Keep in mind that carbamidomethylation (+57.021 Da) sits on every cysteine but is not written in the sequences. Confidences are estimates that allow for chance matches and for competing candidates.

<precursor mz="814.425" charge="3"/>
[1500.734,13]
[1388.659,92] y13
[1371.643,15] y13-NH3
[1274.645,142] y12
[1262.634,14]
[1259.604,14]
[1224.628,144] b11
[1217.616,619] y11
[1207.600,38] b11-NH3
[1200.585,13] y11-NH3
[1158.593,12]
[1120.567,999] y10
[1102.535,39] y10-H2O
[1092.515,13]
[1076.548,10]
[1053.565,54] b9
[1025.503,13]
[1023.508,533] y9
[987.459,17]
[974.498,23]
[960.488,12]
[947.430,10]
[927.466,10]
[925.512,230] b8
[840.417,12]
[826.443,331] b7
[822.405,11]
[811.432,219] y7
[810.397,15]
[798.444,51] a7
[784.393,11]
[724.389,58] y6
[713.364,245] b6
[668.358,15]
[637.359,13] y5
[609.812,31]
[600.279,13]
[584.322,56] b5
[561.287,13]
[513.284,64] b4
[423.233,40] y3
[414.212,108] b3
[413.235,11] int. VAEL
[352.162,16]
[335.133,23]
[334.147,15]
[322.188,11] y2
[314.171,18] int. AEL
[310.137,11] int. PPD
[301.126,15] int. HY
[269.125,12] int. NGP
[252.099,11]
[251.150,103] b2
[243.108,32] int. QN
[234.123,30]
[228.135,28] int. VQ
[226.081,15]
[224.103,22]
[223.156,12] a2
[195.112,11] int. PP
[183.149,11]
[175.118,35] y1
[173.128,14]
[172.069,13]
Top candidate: LHYVAELVQNGPPPDSSTITFR (prob. 0.90)
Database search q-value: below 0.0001
Protein's organism: Sordaria macrospora
Precursor neutral mass: 2440.253 Da

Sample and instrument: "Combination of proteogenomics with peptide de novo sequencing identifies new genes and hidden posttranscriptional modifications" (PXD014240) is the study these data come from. The sample material stems from Sordaria macrospora. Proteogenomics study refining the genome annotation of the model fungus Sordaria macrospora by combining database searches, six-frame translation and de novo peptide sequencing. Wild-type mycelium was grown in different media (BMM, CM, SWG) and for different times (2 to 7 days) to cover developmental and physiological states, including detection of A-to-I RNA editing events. Experimental condition: strain: R19027 (wild type); genotype: wild type; genome: PRJNA391581; material: mycelium; time: 7 days; medium: BMM liquid medium; method: trypsin digestion, pH 8. Cleavage enzyme: trypsin.